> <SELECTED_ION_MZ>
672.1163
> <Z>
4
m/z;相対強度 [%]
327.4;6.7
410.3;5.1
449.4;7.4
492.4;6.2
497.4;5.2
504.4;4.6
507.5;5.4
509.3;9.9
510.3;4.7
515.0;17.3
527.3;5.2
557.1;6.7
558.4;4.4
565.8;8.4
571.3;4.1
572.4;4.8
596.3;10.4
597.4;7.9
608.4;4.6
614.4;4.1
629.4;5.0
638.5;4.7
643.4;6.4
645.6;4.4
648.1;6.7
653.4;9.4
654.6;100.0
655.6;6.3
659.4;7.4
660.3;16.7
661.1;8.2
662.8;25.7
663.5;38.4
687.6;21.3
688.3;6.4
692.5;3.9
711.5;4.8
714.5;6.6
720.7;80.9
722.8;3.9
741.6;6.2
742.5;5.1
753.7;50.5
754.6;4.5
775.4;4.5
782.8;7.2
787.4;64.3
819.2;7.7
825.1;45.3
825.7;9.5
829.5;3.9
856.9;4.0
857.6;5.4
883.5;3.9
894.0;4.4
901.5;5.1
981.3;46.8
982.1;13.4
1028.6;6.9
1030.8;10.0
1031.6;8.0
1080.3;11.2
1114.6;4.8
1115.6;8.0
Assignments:
- 614.4: y6
- 829.5: y8
- 660.3: y13^2
- 981.3: y19^2
- 654.6: y19^3
- 1030.8: y20^2
- 687.6: y20^3
- 1080.3: y21^2
- 720.7: y21^3
- 753.7: y22^3
- 787.4: y23^3
- 825.1: y24^3
- 527.3: b5
- 596.3: y6-H2O
- 883.5: y9-NH3
- 410.3: b4-H2O
- 509.3: b5-H2O
- 608.4: b6-H2O
Leading candidate: VNLTVVVPAVENMPAHNASKPGDVVK
Assignment confidence: confident, 99%
Modifications: none
Molecular formula: C118H197N33O36S
Theoretical neutral mass: 2684.4320 Da
Bond coverage: 9 of 25
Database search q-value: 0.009
Neutral mass: 2684.436 Da

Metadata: Species listed for the study: Bathymodiolus thermophilus and Bathymodiolus azoricus. Recorded for this sample: material: gill tissue. The proteins had been digested by trypsin. MS2 resolution: low (0.5 m/z tolerance).